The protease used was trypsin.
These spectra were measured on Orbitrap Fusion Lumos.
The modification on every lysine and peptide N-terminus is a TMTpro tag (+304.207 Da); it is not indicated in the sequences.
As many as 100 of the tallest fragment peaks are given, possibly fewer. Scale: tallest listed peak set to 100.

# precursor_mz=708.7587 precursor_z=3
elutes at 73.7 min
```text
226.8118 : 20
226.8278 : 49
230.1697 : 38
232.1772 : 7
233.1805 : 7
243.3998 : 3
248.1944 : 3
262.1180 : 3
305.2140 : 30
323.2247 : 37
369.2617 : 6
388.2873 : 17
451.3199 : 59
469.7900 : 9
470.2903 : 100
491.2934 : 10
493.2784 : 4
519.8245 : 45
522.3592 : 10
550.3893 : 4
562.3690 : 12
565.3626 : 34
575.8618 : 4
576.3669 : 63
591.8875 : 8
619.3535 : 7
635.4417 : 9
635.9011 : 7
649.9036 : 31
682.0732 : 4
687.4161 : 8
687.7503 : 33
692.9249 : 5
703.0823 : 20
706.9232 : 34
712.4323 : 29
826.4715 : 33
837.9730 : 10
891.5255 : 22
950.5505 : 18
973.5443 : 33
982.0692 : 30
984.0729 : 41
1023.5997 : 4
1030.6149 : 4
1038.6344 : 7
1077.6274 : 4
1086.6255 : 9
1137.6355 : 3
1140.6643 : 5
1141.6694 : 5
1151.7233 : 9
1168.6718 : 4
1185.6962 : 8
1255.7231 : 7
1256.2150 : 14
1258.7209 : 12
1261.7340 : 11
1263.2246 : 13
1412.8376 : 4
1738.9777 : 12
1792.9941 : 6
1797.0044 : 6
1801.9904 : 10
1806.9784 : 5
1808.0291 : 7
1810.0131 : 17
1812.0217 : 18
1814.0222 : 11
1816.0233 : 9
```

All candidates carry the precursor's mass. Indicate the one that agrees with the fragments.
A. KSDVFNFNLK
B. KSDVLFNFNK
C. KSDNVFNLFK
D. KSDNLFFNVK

(B)

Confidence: 99%
Interpreted peaks: int. FN (262.1180), whole tag (305.2140), b1^2 (369.2617), y1 (451.3199), b3^2 (470.2903), b4^2 (519.8245), y2 (565.3626), b5^2 (576.3669), b6^2 (649.9036), precursor-NH3^3 (703.0823), b7^2 (706.9232), y3 (712.4323), y4 (826.4715), y5 (973.5443), b4 (1038.6344), y6 (1086.6255), b5 (1151.7233), y7-NH3 (1168.6718), y7 (1185.6962), b7 (1412.8376)